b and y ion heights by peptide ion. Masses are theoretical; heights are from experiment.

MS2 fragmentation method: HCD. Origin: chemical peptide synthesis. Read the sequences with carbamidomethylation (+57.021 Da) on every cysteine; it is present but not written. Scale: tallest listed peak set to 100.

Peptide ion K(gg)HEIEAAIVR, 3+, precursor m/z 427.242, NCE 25
175.119(14) (y1)
190.606(3) (b2^2+)
194.139(12) (y3^2+)
229.658(14) (y4^2+)
255.127(7) (b3^2+)
265.176(13) (y5^2+)
274.187(54) (y2)
311.669(9) (b4^2+)
376.190(20) (b5^2+)
380.204(9) (b2)
387.271(85) (y3)
411.709(19) (b6^2+)
447.227(8) (b7^2+)
458.309(95) (y4)
509.247(11) (b3)
519.291(33) (y9^2+)
529.346(100) (y5)
622.331(18) (b4)
658.388(33) (y6)
751.373(23) (b5)
771.472(10) (y7)
822.410(17) (b6)
893.448(10) (b7)
900.515(12) (y8)

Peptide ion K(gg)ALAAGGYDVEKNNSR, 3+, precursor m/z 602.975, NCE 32
175.119(3) (y1)
262.151(2) (y2)
309.670(4) (y5^2+)
314.182(12) (b2)
374.191(3) (y6^2+)
376.194(5) (y3)
423.727(8) (b8^2+)
427.266(17) (b3)
481.241(8) (b9^2+)
490.237(20) (y4)
498.303(7) (b4)
562.770(6) (y9^2+)
569.341(5) (b5)
591.281(9) (y10^2+)
618.332(25) (y5)
619.792(38) (y11^2+)
626.362(3) (b6)
655.310(61) (y12^2+)
683.383(8) (b7)
690.829(68) (y13^2+)
747.374(100) (y6)
782.889(23) (y15^2+)
846.443(19) (y7)
961.474(27) (b9)
1060.542(1) (b10)
1124.533(4) (y9)
1181.555(5) (y10)
1238.576(11) (y11)
1309.613(6) (y12)
1380.650(2) (y13)

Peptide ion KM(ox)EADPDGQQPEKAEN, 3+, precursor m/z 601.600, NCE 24
133.061(26) (y1)
262.103(3) (y2)
276.138(1) (b2)
333.140(2) (y3)
344.169(37) (y6^2+)
402.166(4) (b7^2+)
405.180(2) (b3)
408.198(5) (y7^2+)
430.676(7) (b8^2+)
461.235(3) (y4)
472.228(3) (y8^2+)
476.217(6) (b4)
494.706(25) (b9^2+)
500.738(2) (y9^2+)
558.735(48) (b10^2+)
591.244(37) (b5)
606.778(5) (y11^2+)
687.331(100) (y6)
735.830(2) (b13^2+)
771.349(10) (b14^2+)
803.324(16) (b7)
815.389(9) (y7)
835.870(42) (b15^2+)
860.345(8) (b8)
988.404(12) (b9)
1116.463(8) (b10)